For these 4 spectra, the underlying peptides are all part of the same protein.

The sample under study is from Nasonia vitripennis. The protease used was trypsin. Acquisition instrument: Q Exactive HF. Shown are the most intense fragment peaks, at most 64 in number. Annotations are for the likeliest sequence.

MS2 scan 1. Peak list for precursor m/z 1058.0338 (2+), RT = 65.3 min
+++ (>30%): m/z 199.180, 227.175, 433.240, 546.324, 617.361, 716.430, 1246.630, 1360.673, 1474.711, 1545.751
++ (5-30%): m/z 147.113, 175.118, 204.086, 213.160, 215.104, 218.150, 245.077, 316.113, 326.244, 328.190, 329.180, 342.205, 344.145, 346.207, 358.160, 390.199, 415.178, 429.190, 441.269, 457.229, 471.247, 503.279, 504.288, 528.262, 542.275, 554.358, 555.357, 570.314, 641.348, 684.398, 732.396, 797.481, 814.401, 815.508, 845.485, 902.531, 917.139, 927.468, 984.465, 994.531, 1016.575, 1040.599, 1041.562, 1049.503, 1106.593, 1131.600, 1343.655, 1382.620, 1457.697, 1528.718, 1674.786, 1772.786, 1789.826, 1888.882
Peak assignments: y1 +K = 147.113, y2 +A = 218.150, y3 +Q = 346.207, y4 +S = 433.240, y5 +L = 546.324, y6 +A = 617.361, y7 +V = 716.430, y9 +SV = 902.531, y10 +N = 1016.575, y11 +D = 1131.600, y12 +D = 1246.630, y13 +N = 1360.673, y14 +N = 1474.711, y15 +A = 1545.751, y16 +E = 1674.786, y17 +D = 1789.826, y18 +V = 1888.882, b2 +LL = 227.175, b3 +V = 326.244, b4 +D = 441.269, b5 +E = 570.314, b6 +A = 641.348, b9 +NND = 984.465, y3-NH3 = 329.180, y8-H2O = 797.481, y13-NH3 = 1343.655, y14-NH3 = 1457.697, y15-NH3 = 1528.718, y17-NH3 = 1772.786, b13-NH3 = 1382.620, a2 = 199.180, int LV = 213.160, int VD = 215.104, int DE = 245.077, int DEA = 316.113, int VDE = 344.145, int LVDE = 457.229
Sequence: LLVDEANNDDNSVVALSQAK [secure, 99%]

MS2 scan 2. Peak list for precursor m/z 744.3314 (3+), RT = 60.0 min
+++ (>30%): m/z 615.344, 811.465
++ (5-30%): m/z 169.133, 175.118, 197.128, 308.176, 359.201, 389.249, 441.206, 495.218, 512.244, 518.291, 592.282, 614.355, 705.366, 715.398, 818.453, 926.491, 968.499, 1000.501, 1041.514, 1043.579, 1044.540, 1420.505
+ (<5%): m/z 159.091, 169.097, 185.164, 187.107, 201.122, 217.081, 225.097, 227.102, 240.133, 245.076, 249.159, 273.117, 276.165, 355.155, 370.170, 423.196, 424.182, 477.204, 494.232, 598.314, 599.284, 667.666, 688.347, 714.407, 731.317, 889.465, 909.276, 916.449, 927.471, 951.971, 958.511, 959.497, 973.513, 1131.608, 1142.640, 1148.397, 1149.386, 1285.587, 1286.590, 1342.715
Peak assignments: y1 +R = 175.118, y2 +T = 276.165, y3 +I = 389.249, y4 +E = 518.291, y5 +P = 615.344, y5++ = 308.176, y6 +V = 714.407, y7 +P = 811.465, y8 +D = 926.491, y9 +D = 1041.514, y11 +DE = 1285.587, b3 +ASN = 273.117, b4 +P = 370.170, b5 +A = 441.206, b6 +A = 512.244, b7 +S = 599.284, b14 = 1420.505, y5-NH3 = 598.314, b5-H2O = 423.196, b5-NH3 = 424.182, b6-H2O = 494.232, b6-NH3 = 495.218, int PA = 169.097, int PV-CO = 169.133, int PV = 197.128, int DT = 217.081, int PE = 227.102, int PAA = 240.133, int DE = 245.076
Sequence: ASNPAASMDTDEDDPVPEITR [secure, 99%]

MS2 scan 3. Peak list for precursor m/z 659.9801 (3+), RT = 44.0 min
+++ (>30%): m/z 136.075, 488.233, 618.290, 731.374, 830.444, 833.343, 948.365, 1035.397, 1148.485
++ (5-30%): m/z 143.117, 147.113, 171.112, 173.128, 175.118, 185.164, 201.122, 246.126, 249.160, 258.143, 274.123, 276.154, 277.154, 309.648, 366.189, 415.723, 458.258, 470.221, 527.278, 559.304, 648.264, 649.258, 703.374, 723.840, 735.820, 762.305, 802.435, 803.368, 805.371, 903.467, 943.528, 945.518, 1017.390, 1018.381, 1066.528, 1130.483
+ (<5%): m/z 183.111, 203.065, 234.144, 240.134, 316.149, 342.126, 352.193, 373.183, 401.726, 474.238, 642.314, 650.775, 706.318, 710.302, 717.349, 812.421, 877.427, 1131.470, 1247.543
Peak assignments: y1 +K = 147.113, y2 +E = 276.154, y4 +PD = 488.233, y5 +C(cam) = 648.264, y6 +N = 762.305, y7 +A = 833.343, y8 +D = 948.365, y9 +S = 1035.397, y10 +L = 1148.485, y11 +V = 1247.543, b2 +KE = 258.143, b4 +TV = 458.258, b5 +C(cam) = 618.290, b5++ = 309.648, b6 +I = 731.374, b6++ = 366.189, b7 +V = 830.444, b7++ = 415.723, b8 +L = 943.528, y4-H2O = 470.221, y9-H2O = 1017.390, y9-NH3 = 1018.381, y10-H2O = 1130.483, y10-NH3 = 1131.470, b2-H2O = 240.134, b7-H2O = 812.421, a6 = 703.374, int TV-CO = 173.128, int TV-H2O = 183.111, int TV = 201.122, int SD = 203.065, int C(cam)I-CO = 246.126, int C(cam)I = 274.123, int LSD = 316.149, int PDE = 342.126, int TVC(cam)I = 474.238
Sequence: KETVC(cam)IVLSDANC(cam)PDEK [secure, 99%]

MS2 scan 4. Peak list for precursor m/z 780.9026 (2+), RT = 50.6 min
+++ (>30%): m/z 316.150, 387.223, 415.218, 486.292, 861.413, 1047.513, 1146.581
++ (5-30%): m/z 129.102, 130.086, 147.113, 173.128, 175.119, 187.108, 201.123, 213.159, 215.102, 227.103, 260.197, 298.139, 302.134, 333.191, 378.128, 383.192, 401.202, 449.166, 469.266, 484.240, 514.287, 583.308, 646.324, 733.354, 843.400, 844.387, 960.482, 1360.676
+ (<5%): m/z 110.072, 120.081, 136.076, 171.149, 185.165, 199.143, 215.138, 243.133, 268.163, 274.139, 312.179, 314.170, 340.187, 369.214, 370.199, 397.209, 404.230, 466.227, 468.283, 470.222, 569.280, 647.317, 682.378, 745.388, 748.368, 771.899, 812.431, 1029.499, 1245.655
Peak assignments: y1 +K = 147.113, y2 +I = 260.197, y4 +PE = 486.292, y5 +C(cam) = 646.324, y6 +S = 733.354, y7 +Q = 861.413, y8 +V = 960.482, y9 +S = 1047.513, y10 +V = 1146.581, y11 +V = 1245.655, y12 +D = 1360.676, b2 +LS = 201.123, b3 +D = 316.150, b4 +V = 415.218, b5 +V = 514.287, y1-H2O = 129.102, y1-NH3 = 130.086, y4-H2O = 468.283, y4-NH3 = 469.266, y7-H2O = 843.400, y7-NH3 = 844.387, y9-H2O = 1029.499, b3-H2O = 298.139, b4-H2O = 397.209, b6-H2O = 583.308, b7-H2O = 682.378, a2 = 173.128, a4 = 387.223, precursor-H2O++ = 771.899, int VV-CO = 171.149, int VS = 187.108, int VV = 199.143, int DV = 215.102, int EI-CO = 215.138, int PE = 227.103, int EI = 243.133, int SDV = 302.134, int DVV = 314.170, int PEI = 340.187, int SDVV = 401.202
Sequence: LSDVVSVQSC(cam)PEIK [secure, 99%]

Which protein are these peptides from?
vesicle-fusing ATPase (A0A7M7G6V3).

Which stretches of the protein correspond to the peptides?
LLVDEANNDDNSVVALSQAK (24-43), KETVCIVLSDANCPDEK (63-79), LSDVVSVQSCPEIK (94-107), ASNPAASMDTDEDDPVPEITR (712-732).

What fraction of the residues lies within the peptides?
They account for 72 of the protein's 801 residues (9%).